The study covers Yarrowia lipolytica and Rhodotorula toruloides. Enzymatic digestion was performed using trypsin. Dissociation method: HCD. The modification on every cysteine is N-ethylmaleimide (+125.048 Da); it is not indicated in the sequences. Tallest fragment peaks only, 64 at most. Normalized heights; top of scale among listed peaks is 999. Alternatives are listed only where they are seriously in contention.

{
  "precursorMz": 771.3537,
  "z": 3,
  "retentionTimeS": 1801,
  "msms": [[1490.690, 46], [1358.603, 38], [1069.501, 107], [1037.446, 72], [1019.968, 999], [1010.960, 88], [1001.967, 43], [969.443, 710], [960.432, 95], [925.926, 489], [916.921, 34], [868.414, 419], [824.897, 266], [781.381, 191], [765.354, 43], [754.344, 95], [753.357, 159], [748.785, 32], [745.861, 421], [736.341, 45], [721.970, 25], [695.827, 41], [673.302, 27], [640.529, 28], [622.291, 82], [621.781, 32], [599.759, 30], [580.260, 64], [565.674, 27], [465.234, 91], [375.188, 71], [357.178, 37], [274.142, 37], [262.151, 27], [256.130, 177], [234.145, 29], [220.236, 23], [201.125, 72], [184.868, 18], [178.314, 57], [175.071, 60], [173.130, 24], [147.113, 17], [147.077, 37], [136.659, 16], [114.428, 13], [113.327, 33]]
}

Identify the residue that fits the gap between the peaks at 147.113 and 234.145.
Spacing 87.032 -> serine (S), residue mass 87.032.

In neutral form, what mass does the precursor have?
Evaluating 3 × (m/z − 1.00728) gives 2311.039 Da.

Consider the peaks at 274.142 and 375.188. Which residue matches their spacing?
That is a gap of 101.046, so it matches threonine (T) (residue mass 101.048).

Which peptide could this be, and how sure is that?
SSVTSDSSAPSLRPSSADDSGSSK (prob. 99%)

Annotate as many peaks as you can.
147.11  y1
234.15  y2
465.23  y5
580.26  y6
1037.45  y11
745.86  y15++
781.38  y16++
824.90  y17++
868.41  y18++
925.93  y19++
969.44  y20++
1019.97  y21++
1069.50  y22++
175.07  b2
274.14  b3
375.19  b4
916.92  y19-H2O++
960.43  y20-H2O++
1010.96  y21-H2O++
256.13  b3-H2O
357.18  b4-H2O
147.08  a2
765.35  precursor-H2O+++
173.13  internal VT-CO
201.13  internal VT